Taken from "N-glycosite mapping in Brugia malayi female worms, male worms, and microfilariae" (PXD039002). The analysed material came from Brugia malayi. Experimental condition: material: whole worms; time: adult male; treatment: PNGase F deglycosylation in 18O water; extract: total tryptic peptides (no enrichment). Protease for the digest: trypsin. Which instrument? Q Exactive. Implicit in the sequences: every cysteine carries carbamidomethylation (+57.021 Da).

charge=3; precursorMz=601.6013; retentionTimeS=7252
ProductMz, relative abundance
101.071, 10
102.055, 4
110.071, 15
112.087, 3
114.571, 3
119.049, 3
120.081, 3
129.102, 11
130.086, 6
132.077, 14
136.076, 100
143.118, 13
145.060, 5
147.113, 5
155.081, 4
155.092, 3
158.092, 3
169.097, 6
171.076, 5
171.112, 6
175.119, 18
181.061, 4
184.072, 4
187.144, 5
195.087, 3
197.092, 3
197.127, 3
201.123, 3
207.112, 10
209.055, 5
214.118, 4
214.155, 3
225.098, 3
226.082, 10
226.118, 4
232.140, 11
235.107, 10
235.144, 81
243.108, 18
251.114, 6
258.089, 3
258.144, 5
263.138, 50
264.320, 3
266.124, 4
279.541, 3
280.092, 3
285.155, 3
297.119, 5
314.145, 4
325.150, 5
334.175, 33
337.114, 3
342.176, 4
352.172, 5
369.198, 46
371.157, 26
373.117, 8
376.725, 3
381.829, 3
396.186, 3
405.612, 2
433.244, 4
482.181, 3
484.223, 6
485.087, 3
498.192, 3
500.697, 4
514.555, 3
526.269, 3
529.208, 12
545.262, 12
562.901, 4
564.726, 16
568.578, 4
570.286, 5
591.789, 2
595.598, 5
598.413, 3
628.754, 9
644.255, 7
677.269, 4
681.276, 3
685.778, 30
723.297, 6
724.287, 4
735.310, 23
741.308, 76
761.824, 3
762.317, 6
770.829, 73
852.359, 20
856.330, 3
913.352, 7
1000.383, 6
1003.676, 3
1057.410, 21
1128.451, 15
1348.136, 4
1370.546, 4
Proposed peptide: VYAVNQAGSGDPCDHGR
Estimated confidence: 0.99
Modified residues: only the fixed ones | Molecular formula: C73H111N25O27S | Error: +1.0 ppm | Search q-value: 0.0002 | Protein match: non-specific serine/threonine protein kinase (bma-unc-22, A0A0K0JSP5) | Taxon: Brugia malayi | Order not fixed by the main ion series: none
Marked peaks: 175.119 y1; 232.140 y2; 369.198 y3; 484.223 y4; 644.255 y5; 741.308 y6; 371.157 y6²⁺; 856.330 y7; 913.352 y8; 1000.383 y9; 500.697 y9²⁺; 1057.410 y10; 529.208 y10²⁺; 1128.451 y11; 564.726 y11²⁺; 628.754 y12²⁺; 1370.546 y13; 685.778 y13²⁺; 735.310 y14²⁺; 770.829 y15²⁺; 852.359 y16²⁺; 568.578 y16³⁺; 263.138 b2; 334.175 b3; 433.244 b4; 158.092 y1-NH3; 352.172 y3-NH3; 723.297 y6-H2O; 724.287 y6-NH3; 677.269 y13-NH3²⁺; 761.824 y15-H2O²⁺; 762.317 y15-NH3²⁺; 235.144 a2; 595.598 prec-H2O³⁺; 143.118 internal AV-CO; 145.060 internal GS; 171.112 internal AV; 195.087 internal HG; 207.112 internal YA-CO; 214.118 internal VN; 235.107 internal YA; 243.108 internal NQ; 258.089 internal PC; 285.155 internal AVN; 314.145 internal NQA; 342.176 internal VNQ; 373.117 internal DPC; 101.071 immonium Q; 110.071 immonium H; 112.087 immonium R-NH3; 136.076 immonium Y